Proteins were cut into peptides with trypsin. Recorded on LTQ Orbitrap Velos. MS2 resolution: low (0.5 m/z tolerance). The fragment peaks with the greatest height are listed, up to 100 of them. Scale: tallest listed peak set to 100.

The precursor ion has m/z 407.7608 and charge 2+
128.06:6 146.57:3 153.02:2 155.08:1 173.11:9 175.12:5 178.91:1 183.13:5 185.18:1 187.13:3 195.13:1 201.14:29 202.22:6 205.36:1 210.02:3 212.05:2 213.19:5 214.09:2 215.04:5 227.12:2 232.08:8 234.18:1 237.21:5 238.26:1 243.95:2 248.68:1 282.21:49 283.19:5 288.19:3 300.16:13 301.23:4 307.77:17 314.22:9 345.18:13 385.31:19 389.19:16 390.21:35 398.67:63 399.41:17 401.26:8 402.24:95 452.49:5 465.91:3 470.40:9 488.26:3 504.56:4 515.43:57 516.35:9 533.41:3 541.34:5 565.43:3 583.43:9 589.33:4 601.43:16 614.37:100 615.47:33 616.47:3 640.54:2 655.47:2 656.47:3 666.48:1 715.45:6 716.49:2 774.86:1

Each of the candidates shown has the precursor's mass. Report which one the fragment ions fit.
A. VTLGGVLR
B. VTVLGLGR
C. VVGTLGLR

Candidate B, VTVLGLGR. A count of matched b and y ions gives 8 for A, 13 for B and 7 for C.

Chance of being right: 0.99
Labelled peaks: 173.11 = a2+, 175.12 = y1+, 183.13 = b2-H2O+, 201.14 = b2+, 215.04 = y2-NH3+, 232.08 = y2+, 282.21 = b3-H2O+, 300.16 = b3+, 307.77 = y6++, 345.18 = y3+, 385.31 = a4+ or y4-NH3+, 398.67 = precursor-H2O++, 402.24 = y4+, 470.40 = b5+, 515.43 = y5+, 516.35 = y5+ M+1, 565.43 = b6-H2O+, 583.43 = b6+, 614.37 = y6+, 615.47 = y6+ M+1, 715.45 = y7+, 716.49 = y7+ M+1